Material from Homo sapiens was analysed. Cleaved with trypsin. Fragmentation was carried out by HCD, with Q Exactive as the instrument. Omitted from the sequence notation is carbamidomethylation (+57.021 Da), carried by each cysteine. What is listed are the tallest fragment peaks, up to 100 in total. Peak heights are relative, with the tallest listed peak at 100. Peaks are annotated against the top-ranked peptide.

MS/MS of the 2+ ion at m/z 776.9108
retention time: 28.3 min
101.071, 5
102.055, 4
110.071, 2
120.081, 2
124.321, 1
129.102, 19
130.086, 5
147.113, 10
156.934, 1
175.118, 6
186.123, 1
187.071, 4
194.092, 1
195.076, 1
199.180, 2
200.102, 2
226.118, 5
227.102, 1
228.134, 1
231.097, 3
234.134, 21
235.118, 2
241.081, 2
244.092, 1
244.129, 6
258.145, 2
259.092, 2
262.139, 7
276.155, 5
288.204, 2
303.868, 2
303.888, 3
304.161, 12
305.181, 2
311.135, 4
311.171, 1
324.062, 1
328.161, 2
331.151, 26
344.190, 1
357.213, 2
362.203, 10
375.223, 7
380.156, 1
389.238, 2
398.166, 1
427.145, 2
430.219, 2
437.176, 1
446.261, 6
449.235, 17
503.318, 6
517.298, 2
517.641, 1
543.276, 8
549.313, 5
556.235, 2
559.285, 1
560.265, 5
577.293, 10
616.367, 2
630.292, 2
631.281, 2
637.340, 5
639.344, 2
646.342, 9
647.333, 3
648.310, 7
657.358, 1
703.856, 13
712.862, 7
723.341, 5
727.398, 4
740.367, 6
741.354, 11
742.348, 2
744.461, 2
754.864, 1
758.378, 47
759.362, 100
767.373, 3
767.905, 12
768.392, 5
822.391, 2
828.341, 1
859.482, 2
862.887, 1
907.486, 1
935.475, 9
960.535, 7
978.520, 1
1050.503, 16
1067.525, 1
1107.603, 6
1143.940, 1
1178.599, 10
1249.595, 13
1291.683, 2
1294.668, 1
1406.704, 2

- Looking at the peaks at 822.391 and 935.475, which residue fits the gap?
  It works out to 113.084, which fits leucine or isoleucine (L/I) (residue mass 113.084).

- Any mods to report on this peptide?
  Nope.

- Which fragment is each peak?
  147.113 → y1
262.139 → y2
375.223 → y3
503.318 → y4
822.391 → b7
935.475 → b8
1050.503 → b9
1178.599 → b10
1291.683 → b11
646.342 → b11^2+
1406.704 → b12
703.856 → b12^2+
129.102 → y1-18
130.086 → y1-17
244.129 → y2-18
357.213 → y3-18
637.340 → b11-18^2+
907.486 → a8
767.905 → precursor-18^2+
768.392 → precursor-17^2+
120.081 → imm F

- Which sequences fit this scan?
  FRAICSSIDKLDK (0.98)
Probably mixed in: EEGEFTDKVQIEK (2+), giving b2 259.092, y2 276.155, y3 389.238, y4 517.298, y5 616.367, y6 744.461, y7 859.482, y8 960.535, y9 1107.603